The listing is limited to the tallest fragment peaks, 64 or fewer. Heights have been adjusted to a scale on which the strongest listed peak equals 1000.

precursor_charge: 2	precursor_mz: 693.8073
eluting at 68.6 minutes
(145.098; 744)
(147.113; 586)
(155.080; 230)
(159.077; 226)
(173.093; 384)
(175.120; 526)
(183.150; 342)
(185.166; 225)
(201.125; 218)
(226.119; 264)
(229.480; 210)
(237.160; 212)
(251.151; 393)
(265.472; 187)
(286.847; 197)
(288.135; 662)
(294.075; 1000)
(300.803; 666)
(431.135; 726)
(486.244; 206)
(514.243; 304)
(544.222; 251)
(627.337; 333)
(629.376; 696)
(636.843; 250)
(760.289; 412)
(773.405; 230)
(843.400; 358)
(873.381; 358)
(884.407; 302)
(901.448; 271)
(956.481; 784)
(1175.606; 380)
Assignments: 294.075 [y_2], 431.135 [y_3], 544.222 [y_4], 760.289 [y_6], 873.381 [y_7], 159.077 [b_2], 514.243 [b_5], 627.337 [b_6], 843.400 [b_8], 956.481 [b_9], 288.135 [b_3-H2O], 486.244 [a_5], 201.125 [internal-LS], 251.151 [internal-HL]
Proposed sequence: GTFAHLSELHC[Carbamidomethyl]D, probability 99%
PTMs: carbamidomethylation on C11
Elemental formula: C59H87N17O20S
Cleavages seen: 6 of 11
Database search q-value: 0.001
Neutral mass: 1385.600 Da
Order not fixed by the main ion series: G1-T2, F3-H5, S7-E8, C11-D12

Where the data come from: Sample: Rattus norvegicus. Conditions of this sample: strain: Sprague-Dawley; material: liver; treatment: disulfiram; dose: 100 mg/kg body weight; medium: standard diet; time: 12 weeks. The digesting enzyme was trypsin. Run on Q Exactive, fragmented with HCD.